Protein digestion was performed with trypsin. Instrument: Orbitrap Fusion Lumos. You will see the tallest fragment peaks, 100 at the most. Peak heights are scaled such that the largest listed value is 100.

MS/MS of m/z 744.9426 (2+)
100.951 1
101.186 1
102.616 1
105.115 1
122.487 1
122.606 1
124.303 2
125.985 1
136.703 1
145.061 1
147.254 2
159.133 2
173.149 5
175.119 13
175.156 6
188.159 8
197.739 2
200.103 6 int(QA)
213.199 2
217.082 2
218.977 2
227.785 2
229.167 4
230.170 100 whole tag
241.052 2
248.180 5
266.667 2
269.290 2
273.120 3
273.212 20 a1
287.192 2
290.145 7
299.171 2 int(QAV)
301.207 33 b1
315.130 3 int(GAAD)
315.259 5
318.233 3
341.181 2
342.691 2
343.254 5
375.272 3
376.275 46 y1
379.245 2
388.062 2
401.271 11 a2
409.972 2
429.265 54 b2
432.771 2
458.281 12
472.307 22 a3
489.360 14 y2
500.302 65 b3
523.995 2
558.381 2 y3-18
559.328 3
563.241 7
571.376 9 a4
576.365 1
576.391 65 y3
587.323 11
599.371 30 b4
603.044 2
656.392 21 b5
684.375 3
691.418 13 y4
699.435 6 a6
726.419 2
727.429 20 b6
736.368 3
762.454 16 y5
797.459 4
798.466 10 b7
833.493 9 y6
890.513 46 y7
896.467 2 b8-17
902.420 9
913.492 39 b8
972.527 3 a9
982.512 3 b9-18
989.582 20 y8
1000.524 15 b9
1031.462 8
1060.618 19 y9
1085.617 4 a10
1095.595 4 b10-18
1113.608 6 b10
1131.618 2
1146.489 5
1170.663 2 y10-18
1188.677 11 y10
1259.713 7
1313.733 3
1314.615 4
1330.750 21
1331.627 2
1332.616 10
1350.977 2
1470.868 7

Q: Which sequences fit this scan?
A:
* [TMT6plex]-AQAVGAADSLK[TMT6plex]: secure, 99%

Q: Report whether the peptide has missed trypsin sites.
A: Zero.

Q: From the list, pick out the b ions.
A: b1, b2, b3, b4, b5, b6, b7, b8, b9 and b10.

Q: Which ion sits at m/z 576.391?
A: It is y3 at m/z 576.391: the last 3 residues (SLK), charge 1+.

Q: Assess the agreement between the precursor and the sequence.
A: Expected m/z 744.9429; deviation -0.5 ppm.